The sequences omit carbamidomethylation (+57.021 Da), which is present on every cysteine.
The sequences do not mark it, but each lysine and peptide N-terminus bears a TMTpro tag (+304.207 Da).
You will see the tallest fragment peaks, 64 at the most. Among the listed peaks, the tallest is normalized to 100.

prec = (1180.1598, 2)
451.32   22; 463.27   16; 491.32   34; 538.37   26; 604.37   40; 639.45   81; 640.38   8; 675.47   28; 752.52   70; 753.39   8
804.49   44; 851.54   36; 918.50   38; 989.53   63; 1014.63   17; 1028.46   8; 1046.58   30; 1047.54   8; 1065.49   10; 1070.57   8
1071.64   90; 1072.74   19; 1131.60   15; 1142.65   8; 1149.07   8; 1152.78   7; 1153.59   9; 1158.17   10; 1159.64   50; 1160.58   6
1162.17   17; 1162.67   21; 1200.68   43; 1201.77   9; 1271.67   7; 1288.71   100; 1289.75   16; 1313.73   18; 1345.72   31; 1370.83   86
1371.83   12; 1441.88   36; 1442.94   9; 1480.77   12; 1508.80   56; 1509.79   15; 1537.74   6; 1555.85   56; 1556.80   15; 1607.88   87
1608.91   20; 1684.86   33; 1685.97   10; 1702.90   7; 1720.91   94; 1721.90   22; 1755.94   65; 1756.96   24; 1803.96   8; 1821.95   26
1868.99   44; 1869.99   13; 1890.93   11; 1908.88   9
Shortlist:
#1 WIAENAGLEGYVITSK	99%
Modified residues: only the fixed ones; Formula: C96[13C]14H173N21[15N]4O31; Calculated mass: 2358.3080 Da; Matched intensity: 94%; Bond coverage: 15 of 15; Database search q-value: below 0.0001; Protein: Chaperonin GroEL (groEL, A0A291QDT9)
Peak labels: 451.32 y1, 463.27 a1, 491.32 b1, 538.37 y2, 604.37 b2, 639.45 y3, 640.38 y3 iso1, 675.47 b3, 752.52 y4, 753.39 y4 iso1, 804.49 b4, 851.54 y5, 918.50 b5, 989.53 b6, 1014.63 y6, 1028.46 b7-H2O, 1046.58 b7, 1047.54 b7 iso1, 1071.64 y7, 1072.74 y7 iso1, 1142.65 b8-NH3, 1159.64 b8, 1160.58 b8 iso1, 1200.68 y8, 1201.77 y8 iso1, 1271.67 b9-NH3, 1288.71 b9, 1289.75 b9 iso1, 1313.73 y9, 1345.72 b10, 1370.83 y10, 1371.83 y10 iso1, 1441.88 y11, 1442.94 y11 iso1, 1480.77 a11, 1508.80 b11, 1509.79 b11 iso1, 1537.74 y12-H2O, 1555.85 y12, 1556.80 y12 iso1, 1607.88 b12, 1608.91 b12 iso1, 1684.86 y13, 1685.97 y13 iso1, 1702.90 b13-H2O, 1720.91 b13, 1721.90 b13 iso1, 1755.94 y14, 1756.96 y14 iso1, 1803.96 b14-H2O, 1821.95 b14, 1868.99 y15, 1869.99 y15 iso1, 1890.93 b15-H2O, 1908.88 b15

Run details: The sample material stems from Streptomyces formicae. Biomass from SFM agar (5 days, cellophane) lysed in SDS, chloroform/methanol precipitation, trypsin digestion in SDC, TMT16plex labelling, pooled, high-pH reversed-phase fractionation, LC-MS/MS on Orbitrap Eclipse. The protease used was trypsin. Acquisition details: instrument Orbitrap Eclipse, fragmentation CID. Fragment tolerance: 0.5 m/z.